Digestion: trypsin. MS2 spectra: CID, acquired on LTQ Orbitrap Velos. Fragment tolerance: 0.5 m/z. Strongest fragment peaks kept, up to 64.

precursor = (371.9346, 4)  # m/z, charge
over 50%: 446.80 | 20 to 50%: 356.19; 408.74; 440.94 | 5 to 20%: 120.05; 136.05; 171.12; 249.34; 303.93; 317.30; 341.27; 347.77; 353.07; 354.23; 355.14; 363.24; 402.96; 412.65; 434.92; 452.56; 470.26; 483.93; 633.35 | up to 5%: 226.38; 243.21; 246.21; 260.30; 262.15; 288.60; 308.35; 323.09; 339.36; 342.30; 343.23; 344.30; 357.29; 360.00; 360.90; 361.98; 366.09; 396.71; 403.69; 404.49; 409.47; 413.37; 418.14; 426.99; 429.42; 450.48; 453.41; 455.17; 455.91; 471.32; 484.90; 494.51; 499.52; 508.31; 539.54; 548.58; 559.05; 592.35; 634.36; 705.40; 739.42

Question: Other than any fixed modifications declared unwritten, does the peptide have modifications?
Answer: No modifications to list.

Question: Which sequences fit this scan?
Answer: FNKEGYIYEGHK
Match probability: 99%

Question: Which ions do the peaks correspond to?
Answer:
120.05: Imm-F
136.05: Imm-Y
262.15: b2+
341.27: y3+
408.74: y10+++
446.80: y11+++
470.26: y4+
471.32: y4+ iso1
483.93: y8++
633.35: y5+
634.36: y5+ iso1
739.42: b6+

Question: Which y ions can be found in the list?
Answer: y3, y4, y5, y8, y10 and y11.

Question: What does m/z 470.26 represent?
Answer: The peak at m/z 470.26 is y4+: the last 4 residues (EGHK), charge 1+.

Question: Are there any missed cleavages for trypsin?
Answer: n = 1; after K3.